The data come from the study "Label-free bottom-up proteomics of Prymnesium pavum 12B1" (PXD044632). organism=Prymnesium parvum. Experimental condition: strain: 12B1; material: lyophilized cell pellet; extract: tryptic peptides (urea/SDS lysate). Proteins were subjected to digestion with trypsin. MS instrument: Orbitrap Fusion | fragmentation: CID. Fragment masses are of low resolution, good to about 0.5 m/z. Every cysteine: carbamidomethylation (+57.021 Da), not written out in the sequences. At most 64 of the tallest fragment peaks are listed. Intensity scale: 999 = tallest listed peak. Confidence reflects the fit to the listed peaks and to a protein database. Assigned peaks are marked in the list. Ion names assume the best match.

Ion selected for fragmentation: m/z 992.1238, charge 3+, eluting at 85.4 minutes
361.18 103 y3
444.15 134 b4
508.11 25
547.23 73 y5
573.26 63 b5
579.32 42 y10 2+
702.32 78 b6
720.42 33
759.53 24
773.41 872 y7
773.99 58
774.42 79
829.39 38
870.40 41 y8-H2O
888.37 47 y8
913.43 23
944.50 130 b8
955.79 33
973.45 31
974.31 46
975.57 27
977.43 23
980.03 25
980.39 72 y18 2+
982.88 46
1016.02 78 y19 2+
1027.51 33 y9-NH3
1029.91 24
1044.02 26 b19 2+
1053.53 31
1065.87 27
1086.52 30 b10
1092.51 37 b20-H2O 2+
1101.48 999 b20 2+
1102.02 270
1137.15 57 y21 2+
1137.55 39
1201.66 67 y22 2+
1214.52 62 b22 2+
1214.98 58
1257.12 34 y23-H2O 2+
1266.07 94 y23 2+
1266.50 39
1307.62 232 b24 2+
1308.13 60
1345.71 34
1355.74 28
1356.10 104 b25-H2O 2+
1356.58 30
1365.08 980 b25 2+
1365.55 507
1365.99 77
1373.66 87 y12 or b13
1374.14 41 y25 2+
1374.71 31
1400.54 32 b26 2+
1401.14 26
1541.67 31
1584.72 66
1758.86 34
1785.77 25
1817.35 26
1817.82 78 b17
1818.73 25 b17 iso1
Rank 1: ARTDEEIEAATSVPMSELRDPEADDAR
Certainty: firm
Other contenders: none
Elemental formula: C120H196N36O50S | Monoisotopic mass: 2973.3622 Da | Error: -4.2 ppm | From protein: Cytochrome b-c1 complex subunit Rieske, mitochondrial (AB1Y20_000785, A0AB34KBF1) | Location: 135-161 | Measured neutral mass: 2973.350 Da